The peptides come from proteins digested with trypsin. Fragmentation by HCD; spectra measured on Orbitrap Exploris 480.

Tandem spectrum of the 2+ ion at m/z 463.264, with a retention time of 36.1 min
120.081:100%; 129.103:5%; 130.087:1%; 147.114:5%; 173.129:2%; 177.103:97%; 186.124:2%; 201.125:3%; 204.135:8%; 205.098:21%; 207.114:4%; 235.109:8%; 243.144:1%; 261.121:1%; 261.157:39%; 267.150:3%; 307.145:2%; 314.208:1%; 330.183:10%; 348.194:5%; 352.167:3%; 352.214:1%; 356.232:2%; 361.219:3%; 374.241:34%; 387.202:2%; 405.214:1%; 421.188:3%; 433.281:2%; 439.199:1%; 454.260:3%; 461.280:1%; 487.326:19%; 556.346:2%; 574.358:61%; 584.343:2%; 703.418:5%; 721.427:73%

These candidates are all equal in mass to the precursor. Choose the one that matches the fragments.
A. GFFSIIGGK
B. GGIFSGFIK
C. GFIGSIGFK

Answer: A
Matches among the b and y ions: 11 for A, 1 for B and 4 for C.

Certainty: confident, 99%
Peak identities: imm(F) = 120.081, a(2) = 177.103, y(7) = 721.427, y(6) = 574.358, y(3) = 261.157, y(4) = 374.241, b(2) = 205.098, y(5) = 487.326, internal FSI-H2O = 330.183, y(2) = 204.135, internal FS = 235.109, y(1)-H2O = 129.103, y(7)-H2O = 703.418, y(1) = 147.114, internal FSI = 348.194, internal FS-CO = 207.114, internal SI = 201.125, b(4)-H2O = 421.188, y(7)^2+ = 361.219, b(3) = 352.167, prec-H2O^2+ = 454.260, y(6)-H2O = 556.346, y(2)-H2O = 186.124, internal SI-CO = 173.129, y(4)-H2O = 356.232, y(1)-NH3 = 130.087, internal SII = 314.208, y(3)-H2O = 243.144, b(4) = 439.199, internal FSII = 461.280, y(7)-H2O^2+ = 352.214